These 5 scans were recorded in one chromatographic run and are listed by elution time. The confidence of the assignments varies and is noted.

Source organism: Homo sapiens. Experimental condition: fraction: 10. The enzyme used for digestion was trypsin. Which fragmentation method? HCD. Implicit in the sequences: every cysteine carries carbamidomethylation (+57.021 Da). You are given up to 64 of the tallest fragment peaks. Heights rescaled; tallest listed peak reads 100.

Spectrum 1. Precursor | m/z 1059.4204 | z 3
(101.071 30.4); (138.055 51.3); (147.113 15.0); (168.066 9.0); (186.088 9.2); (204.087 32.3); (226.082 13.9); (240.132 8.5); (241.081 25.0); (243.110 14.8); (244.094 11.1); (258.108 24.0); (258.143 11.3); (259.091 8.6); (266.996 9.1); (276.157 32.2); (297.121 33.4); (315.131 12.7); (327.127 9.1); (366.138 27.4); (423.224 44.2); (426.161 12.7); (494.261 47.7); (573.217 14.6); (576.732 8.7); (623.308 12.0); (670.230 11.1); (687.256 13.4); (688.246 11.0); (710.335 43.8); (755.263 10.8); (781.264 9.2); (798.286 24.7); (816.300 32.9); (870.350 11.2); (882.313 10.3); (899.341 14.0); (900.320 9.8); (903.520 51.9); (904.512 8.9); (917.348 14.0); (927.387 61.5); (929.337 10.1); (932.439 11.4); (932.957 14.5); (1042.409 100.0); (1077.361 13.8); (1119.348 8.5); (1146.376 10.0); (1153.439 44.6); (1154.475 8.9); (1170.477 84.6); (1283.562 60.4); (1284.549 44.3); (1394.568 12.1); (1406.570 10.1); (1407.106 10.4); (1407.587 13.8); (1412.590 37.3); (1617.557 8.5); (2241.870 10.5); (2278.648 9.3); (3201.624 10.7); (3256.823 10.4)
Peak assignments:
y1 +K	147.113
y2 +E	276.157
y3 +F	423.224
y4 +A	494.261
y5 +E	623.308
y6 +S	710.335
y7 +C	870.350
y8 +G	927.387
y9 +D	1042.409
y10 +Q	1170.477
y11 +L	1283.562
y12 +E	1412.590
b3 +EGQ	315.131
b5 +EE	573.217
b6 +N	687.256
b7 +E	816.300
b8 +T	917.348
b9 +C	1077.361
y2-H2O	258.143
y10-NH3	1153.439
y10-H2O^2	576.732
y12-H2O	1394.568
y20-NH3	2241.870
b3-H2O	297.121
b4-H2O	426.161
b6-NH3	670.230
b7-H2O	798.286
b8-H2O	899.341
b8-NH3	900.320
b15-H2O	1617.557
GQ internal	186.088
EN-H2O internal	226.082
EE-H2O internal	241.081
NQ internal	243.110
EN internal	244.094
QE internal	258.108
EE internal	259.091
imm(Q)	101.071
Ranked matches:
* EGQEENETCSGGNENQELQDGCSEAFEK with an M+1 precursor - 80%

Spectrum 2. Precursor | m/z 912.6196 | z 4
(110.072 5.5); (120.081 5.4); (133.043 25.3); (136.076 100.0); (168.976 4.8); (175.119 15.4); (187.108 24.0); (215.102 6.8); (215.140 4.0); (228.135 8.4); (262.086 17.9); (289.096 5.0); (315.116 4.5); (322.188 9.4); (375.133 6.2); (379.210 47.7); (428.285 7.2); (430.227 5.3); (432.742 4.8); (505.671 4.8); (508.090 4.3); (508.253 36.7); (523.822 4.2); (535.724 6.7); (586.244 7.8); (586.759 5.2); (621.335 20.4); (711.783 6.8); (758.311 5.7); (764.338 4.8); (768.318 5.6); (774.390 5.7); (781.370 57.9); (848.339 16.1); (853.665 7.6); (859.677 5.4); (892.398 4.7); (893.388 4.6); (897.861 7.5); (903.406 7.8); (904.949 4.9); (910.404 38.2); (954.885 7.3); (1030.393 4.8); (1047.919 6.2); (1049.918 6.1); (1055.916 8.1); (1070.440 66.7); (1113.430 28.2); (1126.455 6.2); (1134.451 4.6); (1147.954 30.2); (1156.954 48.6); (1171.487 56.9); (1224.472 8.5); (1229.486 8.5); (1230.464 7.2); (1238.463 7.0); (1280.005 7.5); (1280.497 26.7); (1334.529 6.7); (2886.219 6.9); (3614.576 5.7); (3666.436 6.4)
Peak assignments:
y1 +R	175.119
y2 +F	322.188
y3 +G	379.210
y4 +E	508.253
y5 +L	621.335
y6 +C	781.370
y7 +E	910.404
y8 +C	1070.440
y8^2	535.724
y9 +T	1171.487
y9^2	586.244
y10 +Y	1334.529
b2 +DV	215.102
b3 +C	375.133
b12^2	711.783
b13^2 +I	768.318
b14^2 +C	848.339
b15^2 +V	897.861
b16^2 +N	954.885
b18^2 +SD	1055.916
b19^2 +D	1113.430
b20^2 +S	1156.954
b21^2 +Y	1238.463
b22^3 +T	859.677
y6-NH3	764.338
y7-H2O	892.398
y7-NH3	893.388
b20-H2O^2	1147.954
b21-H2O^2	1229.486
b22-H2O^2	1280.005
b22-NH3^2	1280.497
a2	187.108
TC internal	262.086
CQ internal	289.096
imm(H)	110.072
imm(F)	120.081
imm(C(cam))	133.043
imm(Y)	136.076
Ranked matches:
* DVCQAIDHGCEHICVNSDDSYTCECLEGFR with an M+1 precursor - 90%
Explained intensity: 84%
Bond coverage: 19 of 29
Source protein: Matrilin-2 (MATN2, O00339)
Order not fixed by the main ion series: D1-V2, Q4-H12, S17-D18

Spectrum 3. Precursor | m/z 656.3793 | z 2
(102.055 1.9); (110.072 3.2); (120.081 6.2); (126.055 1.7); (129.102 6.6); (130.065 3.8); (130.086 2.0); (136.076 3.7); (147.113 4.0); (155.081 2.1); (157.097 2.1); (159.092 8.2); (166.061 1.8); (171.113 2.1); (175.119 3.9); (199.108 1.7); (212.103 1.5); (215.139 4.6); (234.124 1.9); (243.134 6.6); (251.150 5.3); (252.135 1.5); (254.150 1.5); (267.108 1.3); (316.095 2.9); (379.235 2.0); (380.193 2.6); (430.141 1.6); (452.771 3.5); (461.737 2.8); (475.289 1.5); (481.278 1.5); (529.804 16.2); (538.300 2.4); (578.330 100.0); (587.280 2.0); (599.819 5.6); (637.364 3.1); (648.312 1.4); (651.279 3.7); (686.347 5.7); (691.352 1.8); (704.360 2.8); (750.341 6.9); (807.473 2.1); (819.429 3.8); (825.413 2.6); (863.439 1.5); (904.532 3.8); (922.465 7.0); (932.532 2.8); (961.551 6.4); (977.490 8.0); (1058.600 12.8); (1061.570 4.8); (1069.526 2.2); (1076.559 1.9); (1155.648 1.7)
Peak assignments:
y1 +R	175.119
y4 +YVT	538.300
y5 +V	637.364
y7 +GL	807.473
y8 +P	904.532
y8^2	452.771
y9 +G	961.551
y9^2	481.278
y10 +P	1058.600
y10^2	529.804
y11 +P	1155.648
y11^2	578.330
b2 +GV	157.097
b3 +P	254.150
a2	129.102
PG internal	155.081
GL internal	171.113
GPG internal	212.103
PPG internal	252.135
LVYV internal	475.289
imm(Y)	136.076
Ranked matches:
* GVPPGPGLVYVTR - 99%
Explained intensity: 58%
Bond coverage: 8 of 12
Source protein: Alpha-L-iduronidase (IDUA, P35475)
Order not fixed by the main ion series: G1-V2, G7-L8, Y10-T12

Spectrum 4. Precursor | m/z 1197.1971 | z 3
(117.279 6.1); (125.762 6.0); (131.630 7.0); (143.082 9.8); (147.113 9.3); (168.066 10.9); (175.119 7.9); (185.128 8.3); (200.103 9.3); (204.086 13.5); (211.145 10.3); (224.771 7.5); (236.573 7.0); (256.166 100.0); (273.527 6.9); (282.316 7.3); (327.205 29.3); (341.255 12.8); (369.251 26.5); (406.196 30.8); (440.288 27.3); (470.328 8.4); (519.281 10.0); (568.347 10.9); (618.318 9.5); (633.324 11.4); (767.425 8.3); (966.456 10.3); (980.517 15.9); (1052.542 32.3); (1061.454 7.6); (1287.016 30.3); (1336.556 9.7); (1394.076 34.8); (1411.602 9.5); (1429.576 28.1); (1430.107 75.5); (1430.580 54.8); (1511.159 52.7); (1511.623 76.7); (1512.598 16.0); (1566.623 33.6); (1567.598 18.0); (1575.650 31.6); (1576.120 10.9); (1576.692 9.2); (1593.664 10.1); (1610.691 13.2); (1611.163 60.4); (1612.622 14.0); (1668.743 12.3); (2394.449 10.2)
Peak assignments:
y1 +K	147.113
y4 +GSD	406.196
y5 +I	519.281
y6 +N	633.324
y9 +TTM	966.456
y14	1411.602
y16 +EK	1668.743
y24^2	1287.016
y25^2 +V	1336.556
y26^2 +D	1394.076
y27^2 +A	1429.576
b2 +AA	143.082
b3 +L	256.166
b4 +L	369.251
b5 +A	440.288
b6 +Q	568.347
y29-NH3^2	1566.623
a4	341.255
Ranked matches:
* AALLAQYADVTDEEDEADEKDDSGATTMNIGSDK with an M+1 precursor - 85%
Explained intensity: 38%
Bond coverage: 16 of 33
Source protein: Coiled-coil domain-containing protein 43 (CCDC43, Q96MW1)
Order not fixed by the main ion series: T11-D18, E19-K20, D21-A25, T26-M28, G31-D33

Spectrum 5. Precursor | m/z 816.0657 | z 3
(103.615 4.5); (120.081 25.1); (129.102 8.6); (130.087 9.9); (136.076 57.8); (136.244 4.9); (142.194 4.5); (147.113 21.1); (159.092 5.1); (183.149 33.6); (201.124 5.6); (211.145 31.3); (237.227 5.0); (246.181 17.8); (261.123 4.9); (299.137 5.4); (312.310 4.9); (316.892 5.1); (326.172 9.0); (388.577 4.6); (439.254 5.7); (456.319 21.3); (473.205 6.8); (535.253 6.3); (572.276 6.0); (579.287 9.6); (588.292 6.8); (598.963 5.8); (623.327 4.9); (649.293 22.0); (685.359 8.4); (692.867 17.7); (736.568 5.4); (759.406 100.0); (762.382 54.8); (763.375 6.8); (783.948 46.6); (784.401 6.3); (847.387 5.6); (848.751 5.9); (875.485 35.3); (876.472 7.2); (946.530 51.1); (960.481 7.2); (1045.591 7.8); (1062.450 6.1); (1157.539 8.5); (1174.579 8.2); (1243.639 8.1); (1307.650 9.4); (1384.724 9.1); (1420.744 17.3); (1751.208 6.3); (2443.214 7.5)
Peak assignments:
y1 +K	147.113
y2 +V	246.181
y4 +CE	535.253
y5 +N	649.293
y6 +L	762.382
y11	1174.579
y13 +PL	1384.724
y13^2	692.867
b9	1062.450
y1-H2O	129.102
y1-NH3	130.087
y11-NH3^2	579.287
PSN internal	299.137
imm(Y)	136.076
imm(W)	159.092
Ranked matches:
* GDYPSNWIEPLGGNAILNCEVK - 90%
Explained intensity: 32%
Bond coverage: 7 of 21
Source protein: Hemicentin-1 (HMCN1, Q96RW7)
Order not fixed by the main ion series: G1-E9, P10-L11, G12-I16, C19-E20
Likely interfering peptide: IPLDM[Oxidation]VAGFNTPLVK, 2+, precursor 815.95. Ions: b2 211.145, b4 439.254, y4 456.319, b6 685.359, y9 946.530, b9 960.481, y13 1420.744